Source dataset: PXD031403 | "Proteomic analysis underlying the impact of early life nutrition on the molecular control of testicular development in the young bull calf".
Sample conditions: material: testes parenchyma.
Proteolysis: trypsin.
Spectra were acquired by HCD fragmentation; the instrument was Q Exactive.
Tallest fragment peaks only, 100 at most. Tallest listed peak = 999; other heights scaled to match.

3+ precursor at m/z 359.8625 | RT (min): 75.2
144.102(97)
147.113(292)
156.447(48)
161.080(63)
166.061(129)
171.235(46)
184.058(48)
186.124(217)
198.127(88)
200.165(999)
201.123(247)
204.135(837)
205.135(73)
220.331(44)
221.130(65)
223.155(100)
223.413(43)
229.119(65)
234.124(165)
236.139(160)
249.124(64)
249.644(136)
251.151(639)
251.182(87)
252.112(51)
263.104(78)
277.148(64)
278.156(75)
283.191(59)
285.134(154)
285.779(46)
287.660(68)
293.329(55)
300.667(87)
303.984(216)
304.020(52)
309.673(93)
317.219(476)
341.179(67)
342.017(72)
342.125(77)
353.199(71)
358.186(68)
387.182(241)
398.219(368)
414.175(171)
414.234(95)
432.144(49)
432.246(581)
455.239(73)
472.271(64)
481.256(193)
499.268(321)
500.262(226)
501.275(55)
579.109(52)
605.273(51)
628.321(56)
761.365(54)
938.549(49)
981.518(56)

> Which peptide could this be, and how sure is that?
LHFTFDLGK [99%]

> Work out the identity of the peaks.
{"147.113": "y1", "186.124": "y2-H2O", "201.123": "internal DL-CO", "204.135": "y2", "221.130": "internal FT-CO", "223.155": "a2", "229.119": "internal DL", "249.124": "internal FT", "251.151": "b2", "263.104": "internal FD", "285.134": "internal HF", "317.219": "y3", "398.219": "b3", "414.234": "y4-H2O", "432.246": "y4", "481.256": "b4-H2O", "499.268": "b4", "628.321": "b5-H2O", "761.365": "b6"}

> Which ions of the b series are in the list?
b2, b3, b4 and b6.

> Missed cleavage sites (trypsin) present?
Zero.